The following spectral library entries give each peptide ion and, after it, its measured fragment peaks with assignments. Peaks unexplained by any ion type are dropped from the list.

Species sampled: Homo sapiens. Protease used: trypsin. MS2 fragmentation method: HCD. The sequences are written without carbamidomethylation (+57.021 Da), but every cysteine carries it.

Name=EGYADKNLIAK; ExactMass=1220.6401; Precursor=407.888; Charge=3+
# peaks
136.076 100 "imm(Y)"
86.097 52 "imm(L/I)"
129.102 51 "y1-H2O"
218.150 40 "y2"
147.113 35 "y1"
436.764 26 "y8^2"
130.086 20 "y1-NH3"
331.234 20 "y3"
428.251 18 "y8-NH3^2"
169.061 15 "b2-H2O"
332.124 15 "b3-H2O"
760.327 15 "b7-H2O"
401.245 14 "y7^2"
193.097 11 "int(GY-CO)"
558.361 10 "y5"
200.139 10 "y2-H2O"
392.732 8 "y7-NH3^2"
343.732 8 "y6^2"
102.056 8 "a1"
444.319 7 "y4"
244.129 6 "int(DK)"
335.219 6 "y6-NH3^2"
518.296 5 "y9^2"
403.161 5 "b4-H2O"
228.134 4 "int(NL)"
518.189 4 "b5-H2O"
159.076 4 "a2"
546.807 4 "y10^2"
187.072 4 "b2"
686.456 4 "y6"
873.409 4 "b8-H2O"
341.218 3 "int(NLI)"
801.483 3 "y7"
201.123 3 "y2-NH3"
509.783 3 "y9-NH3^2"
541.334 3 "y5-NH3"
221.092 3 "int(GY)"
872.523 3 "y8"
429.211 2 "int(ADKN)"
646.282 2 "b6-H2O"
Chance of being right: 0.99

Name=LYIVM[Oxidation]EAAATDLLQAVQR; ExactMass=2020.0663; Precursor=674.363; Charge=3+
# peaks
601.343 100 "y5"
473.283 70 "y4"
714.427 60 "y6"
175.119 50 "y1"
136.076 50 "imm(Y)"
249.160 41 "a2"
402.247 34 "y3"
277.155 32 "b2"
303.177 24 "y2"
827.511 23 "y7"
584.319 22 "y5-NH3"
201.124 21 "int(DL-CO)"
286.151 21 "y2-NH3"
942.538 16 "y8"
101.072 16 "imm(Q)"
907.457 15 "b8"
348.123 14 "int(M[Oxidation]EA)"
765.383 13 "b6"
390.238 13 "b3"
836.420 13 "b7"
242.149 11 "int(LQ)"
1043.587 11 "y9"
217.081 11 "int(TD)"
277.085 10 "int(M[Oxidation]E)"
102.056 10 "imm(E)"
185.165 9 "int(IV-CO)"
376.155 9 "int(VM[Oxidation]E)"
978.498 9 "b9"
247.111 8 "int(VM[Oxidation])"
228.134 8 "int(VQ)"
299.171 8 "int(QAV)"
229.119 8 "int(DL)"
330.165 7 "int(TDL)"
213.160 7 "int(IV)"
447.191 7 "int(VM[Oxidation]EA)"
Chance of being right: 0.99